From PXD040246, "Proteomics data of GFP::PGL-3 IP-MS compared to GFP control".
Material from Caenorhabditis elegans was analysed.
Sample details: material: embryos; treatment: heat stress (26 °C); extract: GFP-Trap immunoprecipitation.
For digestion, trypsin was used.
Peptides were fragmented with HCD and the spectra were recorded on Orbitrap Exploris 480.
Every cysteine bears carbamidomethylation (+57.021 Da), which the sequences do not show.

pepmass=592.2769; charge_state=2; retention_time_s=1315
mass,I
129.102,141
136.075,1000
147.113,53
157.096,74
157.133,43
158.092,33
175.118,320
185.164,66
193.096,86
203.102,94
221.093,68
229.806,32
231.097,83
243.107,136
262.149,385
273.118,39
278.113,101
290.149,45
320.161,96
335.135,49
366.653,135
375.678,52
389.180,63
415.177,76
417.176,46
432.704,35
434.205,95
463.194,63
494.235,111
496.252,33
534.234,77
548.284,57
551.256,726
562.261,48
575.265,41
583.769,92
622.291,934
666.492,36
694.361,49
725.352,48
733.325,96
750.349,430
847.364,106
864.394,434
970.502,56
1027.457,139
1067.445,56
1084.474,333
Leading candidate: VGYNQAGGFDR (prob. 99%)
Modifications: none | Formula: C51H74N16O17 | Calculated monoisotopic mass: 1182.5418 Da | Precursor error: -2.1 ppm | Explained intensity: 82% | Backbone bonds with an ion: 9 of 10 | Organism: Caenorhabditis elegans
Ion assignments:
- y1, 175.118
- y2, 290.149
- y4, 494.235
- y5, 551.256
- y6, 622.291
- y7, 750.349
- y7 2+, 375.678
- y8, 864.394
- y8 2+, 432.704
- y9, 1027.457
- y10, 1084.474
- b2, 157.096
- b3, 320.161
- b4, 434.205
- b5, 562.261
- y1-NH3, 158.092
- y2-NH3, 273.118
- y5-NH3, 534.234
- y7-NH3, 733.325
- y8-NH3, 847.364
- y10-NH3, 1067.445
- b4-NH3, 417.176
- a2, 129.102
- precursor-NH3 2+, 583.769
- GY-CO internal, 193.096
- GY internal, 221.093
- NQ internal, 243.107
- YN internal, 278.113
- GYN internal, 335.135
- GYNQ internal, 463.194
- Y immonium, 136.075